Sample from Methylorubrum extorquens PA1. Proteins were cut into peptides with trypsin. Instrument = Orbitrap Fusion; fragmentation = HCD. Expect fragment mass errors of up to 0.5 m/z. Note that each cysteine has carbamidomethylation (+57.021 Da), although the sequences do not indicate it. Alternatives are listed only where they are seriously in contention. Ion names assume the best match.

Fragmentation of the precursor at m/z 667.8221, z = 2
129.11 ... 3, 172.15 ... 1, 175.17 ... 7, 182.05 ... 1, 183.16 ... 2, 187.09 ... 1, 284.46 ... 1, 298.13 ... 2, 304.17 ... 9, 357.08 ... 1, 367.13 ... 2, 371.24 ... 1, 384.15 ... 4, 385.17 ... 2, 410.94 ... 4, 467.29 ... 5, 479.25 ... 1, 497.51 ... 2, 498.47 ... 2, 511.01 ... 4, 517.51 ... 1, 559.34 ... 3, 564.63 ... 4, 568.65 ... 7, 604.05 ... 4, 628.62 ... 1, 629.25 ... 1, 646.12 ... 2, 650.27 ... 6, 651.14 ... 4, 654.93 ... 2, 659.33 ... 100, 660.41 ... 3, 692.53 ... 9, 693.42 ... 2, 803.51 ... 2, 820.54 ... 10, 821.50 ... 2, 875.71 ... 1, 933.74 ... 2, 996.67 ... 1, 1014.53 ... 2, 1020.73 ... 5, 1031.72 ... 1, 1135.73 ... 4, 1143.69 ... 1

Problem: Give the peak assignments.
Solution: y1 +R = 175.17 | y2 +E = 304.17 | y4 +ME = 564.63 | y5 +Q = 692.53 | y6 +K = 820.54 | y6^2 = 410.94 | y7 +I = 933.74 | y8 +S = 1020.73 | y8^2 = 511.01 | y9 +D = 1135.73 | y9^2 = 568.65 | y10^2 +A = 604.05 | b4-H2O = 384.15 | b5-H2O = 497.51 | y5 M+1 = 693.42 | y6 M+1 = 821.50

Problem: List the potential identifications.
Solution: QADSIKQMEER (99%)

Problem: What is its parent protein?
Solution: Methanol dehydrogenase [cytochrome c] subunit 2 (mxaI, A0A2N9AL61), residues 62 to 72; it is shared, with other genes numbering 1.

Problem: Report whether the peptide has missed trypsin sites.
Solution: Cleavage was missed after K6, for a total of 1.

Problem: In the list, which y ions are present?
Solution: y1, y2, y4, y5, y6, y7, y8, y9 and y10.